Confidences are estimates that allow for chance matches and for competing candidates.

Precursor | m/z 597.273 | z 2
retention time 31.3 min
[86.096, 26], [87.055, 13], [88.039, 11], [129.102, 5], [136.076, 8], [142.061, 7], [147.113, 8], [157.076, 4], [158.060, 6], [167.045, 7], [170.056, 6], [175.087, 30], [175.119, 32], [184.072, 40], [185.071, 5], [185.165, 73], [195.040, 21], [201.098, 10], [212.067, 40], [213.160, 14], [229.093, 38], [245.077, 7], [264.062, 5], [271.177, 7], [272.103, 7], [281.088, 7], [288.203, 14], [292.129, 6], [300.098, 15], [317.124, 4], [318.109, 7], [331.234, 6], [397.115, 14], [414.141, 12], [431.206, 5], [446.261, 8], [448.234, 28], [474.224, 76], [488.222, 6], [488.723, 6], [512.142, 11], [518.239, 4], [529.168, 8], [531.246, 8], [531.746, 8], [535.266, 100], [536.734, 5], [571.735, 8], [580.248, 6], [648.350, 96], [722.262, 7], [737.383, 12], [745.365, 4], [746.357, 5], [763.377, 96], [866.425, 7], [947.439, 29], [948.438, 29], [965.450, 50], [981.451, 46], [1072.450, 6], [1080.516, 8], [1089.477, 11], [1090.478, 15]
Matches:
1) NNW[+15.9949]DLSC[+57.0215]LR (90%)
Modified residues: oxidation on W3 and carbamidomethylation on C7
Formula: C49H76N16O17S
Calculated mass: 1192.5295 Da
Explained intensity: 62%
Bond coverage: 7 of 8
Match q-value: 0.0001
Neutral mass: 1192.531 Da
Fragment ions: 175.119: y1 | 288.203: y2 | 448.234: y3 | 535.266: y4 | 648.350: y5 | 763.377: y6 | 965.450: y7 | 229.093: b2 | 271.177: y2-NH3 | 431.206: y3-NH3 | 518.239: y4-NH3 | 745.365: y6-H2O | 746.357: y6-NH3 | 947.439: y7-H2O | 474.224: y7-H2O(2+) | 531.246: y8-H2O(2+) | 212.067: b2-NH3 | 414.141: b3-NH3 | 529.168: b4-NH3 | 87.055: a1 | 201.098: a2 | 317.124: int NW[+15.9949] | 318.109: int W[+15.9949]D | 86.096: immonium L/I | 88.039: immonium D | 531.746: y8-H2O(2+) 13C | 948.438: y7-H2O 13C

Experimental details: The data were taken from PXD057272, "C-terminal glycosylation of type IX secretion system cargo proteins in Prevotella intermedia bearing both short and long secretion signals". Derived from Prevotella intermedia ATCC 25611 = DSM 20706. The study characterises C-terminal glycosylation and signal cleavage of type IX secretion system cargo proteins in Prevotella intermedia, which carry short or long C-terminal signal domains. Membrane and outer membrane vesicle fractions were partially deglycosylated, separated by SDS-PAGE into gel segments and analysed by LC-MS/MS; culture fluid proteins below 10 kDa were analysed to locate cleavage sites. Digest: trypsin. MS instrument: Orbitrap Fusion Lumos.